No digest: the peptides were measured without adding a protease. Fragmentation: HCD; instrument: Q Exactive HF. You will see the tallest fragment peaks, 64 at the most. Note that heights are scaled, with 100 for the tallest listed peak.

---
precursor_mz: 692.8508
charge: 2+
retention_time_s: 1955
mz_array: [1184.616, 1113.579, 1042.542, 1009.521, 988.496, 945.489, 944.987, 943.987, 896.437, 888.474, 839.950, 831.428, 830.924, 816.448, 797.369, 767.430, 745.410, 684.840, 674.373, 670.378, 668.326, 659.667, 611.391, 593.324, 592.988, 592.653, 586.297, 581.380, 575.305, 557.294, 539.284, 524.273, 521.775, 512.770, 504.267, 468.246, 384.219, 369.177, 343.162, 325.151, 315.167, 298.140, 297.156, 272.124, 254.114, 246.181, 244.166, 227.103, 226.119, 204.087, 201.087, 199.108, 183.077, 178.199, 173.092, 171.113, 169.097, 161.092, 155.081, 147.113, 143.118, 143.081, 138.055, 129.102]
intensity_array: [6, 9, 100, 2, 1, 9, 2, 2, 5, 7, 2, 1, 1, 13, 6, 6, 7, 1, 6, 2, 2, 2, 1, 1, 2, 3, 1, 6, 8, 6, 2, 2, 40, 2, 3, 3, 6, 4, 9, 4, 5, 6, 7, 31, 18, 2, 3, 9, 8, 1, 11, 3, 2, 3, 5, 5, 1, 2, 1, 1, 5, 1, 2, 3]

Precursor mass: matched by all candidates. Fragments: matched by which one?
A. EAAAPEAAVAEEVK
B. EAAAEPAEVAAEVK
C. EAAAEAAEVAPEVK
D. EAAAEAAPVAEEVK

EAAAPEAAVAEEVK (A). Counting the matched b and y ions gives 16 for A, 12 for B, 10 for C and 13 for D.

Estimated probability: 99%
Peak identities: 147.113 y1; 246.181 y2; 504.267 y4; 575.305 y5; 674.373 y6; 745.410 y7; 816.448 y8; 945.489 y9; 1042.542 y10; 521.775 y10++; 1113.579 y11; 557.294 y11++; 1184.616 y12; 201.087 b2; 272.124 b3; 343.162 b4; 129.102 y1-H2O; 512.770 y10-H2O++; 183.077 b2-H2O; 254.114 b3-H2O; 325.151 b4-H2O; 173.092 a2; 315.167 a4; 143.081 int(AA); 143.118 int(AV-CO); 169.097 int(AP); 171.113 int(AV); 199.108 int(PE-CO); 227.103 int(PE); 298.140 int(APE); 369.177 int(AAPE); 468.246 int(PEAAV); 539.284 int(PEAAVA)